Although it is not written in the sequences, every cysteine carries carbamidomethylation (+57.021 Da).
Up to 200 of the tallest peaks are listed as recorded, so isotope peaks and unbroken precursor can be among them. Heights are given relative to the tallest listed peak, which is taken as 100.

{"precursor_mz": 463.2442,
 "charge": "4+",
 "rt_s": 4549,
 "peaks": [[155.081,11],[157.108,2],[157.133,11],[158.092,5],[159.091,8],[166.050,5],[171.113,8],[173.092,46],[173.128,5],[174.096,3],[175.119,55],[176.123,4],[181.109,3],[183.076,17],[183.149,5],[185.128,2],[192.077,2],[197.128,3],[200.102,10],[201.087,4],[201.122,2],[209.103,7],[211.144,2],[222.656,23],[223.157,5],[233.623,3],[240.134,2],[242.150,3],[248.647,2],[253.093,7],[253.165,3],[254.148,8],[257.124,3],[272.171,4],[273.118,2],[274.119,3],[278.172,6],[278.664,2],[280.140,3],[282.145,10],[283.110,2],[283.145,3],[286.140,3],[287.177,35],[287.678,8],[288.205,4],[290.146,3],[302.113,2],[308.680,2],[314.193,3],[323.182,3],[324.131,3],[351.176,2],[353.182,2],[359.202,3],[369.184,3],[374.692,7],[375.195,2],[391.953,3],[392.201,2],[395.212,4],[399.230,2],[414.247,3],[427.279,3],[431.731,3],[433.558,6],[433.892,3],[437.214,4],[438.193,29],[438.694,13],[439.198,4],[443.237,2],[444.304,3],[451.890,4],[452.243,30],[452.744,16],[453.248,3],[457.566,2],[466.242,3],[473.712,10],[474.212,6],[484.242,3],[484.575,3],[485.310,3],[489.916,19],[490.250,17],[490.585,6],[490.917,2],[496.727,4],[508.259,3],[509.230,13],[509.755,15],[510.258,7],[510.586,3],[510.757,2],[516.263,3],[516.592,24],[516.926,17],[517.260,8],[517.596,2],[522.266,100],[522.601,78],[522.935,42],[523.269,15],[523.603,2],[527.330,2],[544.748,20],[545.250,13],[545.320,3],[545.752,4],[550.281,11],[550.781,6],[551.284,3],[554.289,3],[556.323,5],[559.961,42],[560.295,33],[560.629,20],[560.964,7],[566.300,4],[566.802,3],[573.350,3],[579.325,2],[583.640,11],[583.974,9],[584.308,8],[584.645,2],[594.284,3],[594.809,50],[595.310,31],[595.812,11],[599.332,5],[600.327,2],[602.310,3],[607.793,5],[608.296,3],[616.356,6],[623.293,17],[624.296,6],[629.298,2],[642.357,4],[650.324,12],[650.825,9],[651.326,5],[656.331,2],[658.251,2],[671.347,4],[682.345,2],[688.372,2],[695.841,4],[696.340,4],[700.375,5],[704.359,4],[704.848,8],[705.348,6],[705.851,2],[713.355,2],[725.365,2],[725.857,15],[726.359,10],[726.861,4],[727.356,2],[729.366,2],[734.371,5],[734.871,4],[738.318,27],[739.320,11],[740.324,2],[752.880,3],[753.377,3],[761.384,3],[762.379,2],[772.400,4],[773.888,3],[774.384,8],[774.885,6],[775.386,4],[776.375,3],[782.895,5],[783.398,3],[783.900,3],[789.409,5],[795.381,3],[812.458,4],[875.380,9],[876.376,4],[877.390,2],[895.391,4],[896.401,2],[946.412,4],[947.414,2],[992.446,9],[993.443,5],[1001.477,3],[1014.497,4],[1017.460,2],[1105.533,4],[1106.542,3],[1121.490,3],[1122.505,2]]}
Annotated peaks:
ion	m/z
b2-H2O	155.08
y1-H2O	157.11
int. AL-CO	157.13
y1-NH3	158.09
b2	173.09
b2 iso1	174.10
y1	175.12
y1 iso1	176.12
int. LP-CO	183.15
int. AL	185.13
int. LP	211.14
y3++	222.66
y3++ iso1	223.16
y4-H2O++	278.17
y4-NH3++	278.66
y4++	287.18
y4++ iso1	287.68
y2-NH3	314.19
y12++++	391.95
y12++++ iso1	392.20
y6++	395.21
y3-NH3	427.28
y3	444.30
y10+++	457.57
int. PPRD	466.24
y11+++	489.92
y11+++ iso1	490.25
y11+++ iso2	490.59
y11+++ iso3	490.92
y12+++	522.27
y12+++ iso1	522.60
y12+++ iso2	522.94
y12+++ iso3	523.27
y8++	550.28
y8++ iso1	550.78
y8++ iso2	551.28
y4-NH3	556.32
y13+++	559.96
y13+++ iso1	560.30
y13+++ iso2	560.63
y13+++ iso3	560.96
y4	573.35
y14+++	583.64
y14+++ iso1	583.97
y14+++ iso2	584.31
y14+++ iso3	584.65
y9++	607.79
y9++ iso1	608.30
y5-NH3	671.35
y5	688.37
y11-H2O++	725.37
y11-NH3++	725.86
y11-NH3++ iso1	726.36
y11-NH3++ iso2	726.86
y11-NH3++ iso3	727.36
y11++	734.37
y11++ iso1	734.87
y6-NH3	772.40
y12-H2O++	773.89
y12-NH3++	774.38
y12-NH3++ iso1	774.89
y12-NH3++ iso2	775.39
int. PPRDYF	776.38
y12++	782.90
y12++ iso1	783.40
y12++ iso2	783.90
Suggested sequence: TALPPRDYFTDEIRR
Match confidence: very high, 99%
Bond coverage: 12 of 14
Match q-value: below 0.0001
Residues whose order the peaks leave open: Y8-F9, I13-R14

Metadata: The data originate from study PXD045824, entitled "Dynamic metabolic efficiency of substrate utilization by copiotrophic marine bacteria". The study covers Alteromonas macleodii and Ruegeria pomeroyi DSS-3. The sample: strain: DSS-3; material: cells; medium: glucose + acetate. Protease for the digest: trypsin. Instrument | Orbitrap Fusion.